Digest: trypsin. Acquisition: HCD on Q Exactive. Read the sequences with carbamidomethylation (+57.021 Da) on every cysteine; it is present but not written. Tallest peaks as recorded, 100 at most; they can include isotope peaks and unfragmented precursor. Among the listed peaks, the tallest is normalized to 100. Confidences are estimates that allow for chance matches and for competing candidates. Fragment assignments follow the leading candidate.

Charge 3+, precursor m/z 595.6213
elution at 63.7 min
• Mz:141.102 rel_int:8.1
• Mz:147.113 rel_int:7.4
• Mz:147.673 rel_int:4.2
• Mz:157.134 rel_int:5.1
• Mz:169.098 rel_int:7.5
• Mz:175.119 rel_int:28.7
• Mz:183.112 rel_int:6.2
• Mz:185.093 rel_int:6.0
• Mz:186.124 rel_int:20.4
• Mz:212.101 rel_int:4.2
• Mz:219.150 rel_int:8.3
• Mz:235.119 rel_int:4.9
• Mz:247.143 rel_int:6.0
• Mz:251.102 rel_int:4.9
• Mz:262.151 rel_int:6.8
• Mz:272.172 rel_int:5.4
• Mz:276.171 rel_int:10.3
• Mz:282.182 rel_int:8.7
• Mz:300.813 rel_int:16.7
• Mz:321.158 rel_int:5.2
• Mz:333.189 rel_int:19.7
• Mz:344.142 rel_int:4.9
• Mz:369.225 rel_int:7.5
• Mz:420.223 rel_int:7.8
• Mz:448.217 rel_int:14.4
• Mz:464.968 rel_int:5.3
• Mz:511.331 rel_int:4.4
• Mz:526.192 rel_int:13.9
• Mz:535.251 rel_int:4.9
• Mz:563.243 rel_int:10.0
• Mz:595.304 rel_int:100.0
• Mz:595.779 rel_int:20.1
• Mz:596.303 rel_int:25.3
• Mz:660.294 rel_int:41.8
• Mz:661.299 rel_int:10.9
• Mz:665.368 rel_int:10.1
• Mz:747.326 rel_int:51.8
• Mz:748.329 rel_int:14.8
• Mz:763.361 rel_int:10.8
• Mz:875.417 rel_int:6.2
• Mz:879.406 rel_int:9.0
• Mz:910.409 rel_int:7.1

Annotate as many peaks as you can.
m/z 747.326: y7
m/z 660.294: y6
m/z 175.119: y1
m/z 186.124: int GK
m/z 333.189: y3
m/z 748.329: y7 13C
m/z 448.217: y4
m/z 661.299: y6 13C
m/z 763.361: b7
m/z 276.171: int FK
m/z 563.243: y5
m/z 420.223: b4
m/z 262.151: y2
m/z 875.417: y8
m/z 185.093: int SP
m/z 344.142: int DLD
m/z 535.251: b5

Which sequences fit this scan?
AGKYDLDFKSPDDASR
Probability: 0.99